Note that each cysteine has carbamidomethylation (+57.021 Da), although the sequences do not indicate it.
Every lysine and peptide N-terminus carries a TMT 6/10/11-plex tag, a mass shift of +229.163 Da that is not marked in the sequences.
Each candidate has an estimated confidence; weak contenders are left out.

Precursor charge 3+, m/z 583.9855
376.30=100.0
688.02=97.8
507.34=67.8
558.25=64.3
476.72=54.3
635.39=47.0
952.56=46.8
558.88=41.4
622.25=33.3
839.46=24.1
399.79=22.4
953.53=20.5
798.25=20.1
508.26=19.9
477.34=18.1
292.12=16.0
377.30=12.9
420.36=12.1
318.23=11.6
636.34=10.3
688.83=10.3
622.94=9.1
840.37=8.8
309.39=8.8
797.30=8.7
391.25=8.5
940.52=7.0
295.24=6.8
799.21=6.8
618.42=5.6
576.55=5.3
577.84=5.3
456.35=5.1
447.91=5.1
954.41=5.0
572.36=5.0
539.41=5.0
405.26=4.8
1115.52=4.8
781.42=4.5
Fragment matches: 376.30 is y1+, 507.34 is y2+, 635.39 is y3+, 318.23 is y3++, 399.79 is y4++, 456.35 is y5++, 839.46 is b5+, 420.36 is b5++, 952.56 is b6+, 476.72 is b6++, 1115.52 is b7+, 558.25 is b7++, 622.25 is b8++, 688.02 is b9++, 618.42 is y3-NH3+, 781.42 is y4-NH3+, 377.30 is y1+ M+1, 508.26 is y2+ M+1, 636.34 is y3+ M+1, 840.37 is b5+ M+1, 953.53 is b6+ M+1
Likeliest peptide: YGNFQLYQMK
Chance of being right: 0.99
Also possible: none
Modified residues: only the fixed ones
Chemical formula: C76[13C]8H126N16[15N]2O20S
Bonds covered: 5 of 9
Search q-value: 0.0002
Source protein: Interferon-induced protein with tetratricopeptide repeats 2 (IFIT2, P09913)
Location: 377-386
Protein's organism: Homo sapiens
Neutral mass: 1748.935 Da
Order taken from the database: Y1-Q5

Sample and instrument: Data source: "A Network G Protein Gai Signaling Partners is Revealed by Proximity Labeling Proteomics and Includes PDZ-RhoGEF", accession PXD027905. The sample analysed here came from Homo sapiens. The study used BioID2 proximity labeling in intact cells to find proteins that selectively interact with the GTP-bound (active) form of Gαi1. Biotinylated proteins from cells expressing BioID2-tagged Gαi1 constructs, including a constitutively active mutant, were compared by TMT 10-plex quantitative proteomics. All conditions are multiplexed in one pooled, fractionated sample. enzyme=trypsin. Fragmentation: CID; instrument: Orbitrap Fusion. Fragments were measured at unit resolution, so match them within 0.5 m/z.